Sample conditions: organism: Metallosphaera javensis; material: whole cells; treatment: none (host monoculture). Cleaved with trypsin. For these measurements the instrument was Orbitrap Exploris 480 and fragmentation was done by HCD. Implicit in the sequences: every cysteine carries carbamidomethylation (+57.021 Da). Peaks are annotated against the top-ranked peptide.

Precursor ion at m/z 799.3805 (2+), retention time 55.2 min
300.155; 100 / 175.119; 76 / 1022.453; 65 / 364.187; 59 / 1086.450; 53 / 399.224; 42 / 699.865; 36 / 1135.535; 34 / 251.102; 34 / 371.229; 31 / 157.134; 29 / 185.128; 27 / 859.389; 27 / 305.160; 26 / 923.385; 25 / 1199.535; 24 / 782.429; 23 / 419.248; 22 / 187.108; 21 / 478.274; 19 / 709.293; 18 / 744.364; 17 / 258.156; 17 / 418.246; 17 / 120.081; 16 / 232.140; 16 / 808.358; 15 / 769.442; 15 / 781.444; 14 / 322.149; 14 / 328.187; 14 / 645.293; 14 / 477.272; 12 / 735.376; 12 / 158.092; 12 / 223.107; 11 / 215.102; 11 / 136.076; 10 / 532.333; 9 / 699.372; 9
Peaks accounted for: {"y1": 175.119, "y6": 709.293, "y7": 808.358, "y8": 923.385, "y9": 1086.450, "y10": 1199.535, "b2": 185.128, "b3": 300.155, "b4": 399.224, "y1-NH3": 158.092, "y2-CH4SO": 258.156, "y6-CH4SO": 645.293, "y7-CH4SO": 744.364, "y8-CH4SO": 859.389, "y9-CH4SO": 1022.453, "y10-CH4SO": 1135.535, "a2": 157.134, "a4": 371.229, "int DV-CO": 187.108, "int DV": 215.102, "int LDV": 328.187, "imm Y": 136.076}
Putative peptide: ALDVIYDVTNGDM(ox)R (very strong, 99%)
Modifications: oxidation on M13
Calculated mass: 1596.7454 Da
Backbone bonds with an ion: 8 of 13
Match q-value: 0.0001
Order not shown by the fragments: A1-L2, T9-M13